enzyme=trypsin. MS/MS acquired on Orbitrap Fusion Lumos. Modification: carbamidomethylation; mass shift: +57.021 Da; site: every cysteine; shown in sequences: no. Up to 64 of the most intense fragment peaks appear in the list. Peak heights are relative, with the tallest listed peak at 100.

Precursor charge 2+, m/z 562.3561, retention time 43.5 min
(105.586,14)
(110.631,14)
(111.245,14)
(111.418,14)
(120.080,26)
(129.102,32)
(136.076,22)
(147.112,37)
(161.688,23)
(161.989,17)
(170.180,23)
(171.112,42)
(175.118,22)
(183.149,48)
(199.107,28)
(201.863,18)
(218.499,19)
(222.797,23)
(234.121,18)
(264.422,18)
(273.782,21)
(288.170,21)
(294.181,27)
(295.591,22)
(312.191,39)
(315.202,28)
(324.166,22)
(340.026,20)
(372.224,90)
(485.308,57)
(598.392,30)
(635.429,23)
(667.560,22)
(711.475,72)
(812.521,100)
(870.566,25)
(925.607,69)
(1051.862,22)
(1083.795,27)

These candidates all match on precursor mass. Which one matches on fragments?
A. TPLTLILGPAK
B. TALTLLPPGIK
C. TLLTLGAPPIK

TPLTLILGPAK, labeled A. Matched ions (b and y): 10 for A, 1 for B and 1 for C.

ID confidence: high
Matched peaks:
- 147.112: y1
- 315.202: y3
- 372.224: y4
- 485.308: y5
- 598.392: y6
- 711.475: y7
- 812.521: y8
- 925.607: y9
- 199.107: b2
- 312.191: b3
- 129.102: y1-H2O
- 294.181: b3-H2O
- 171.112: a2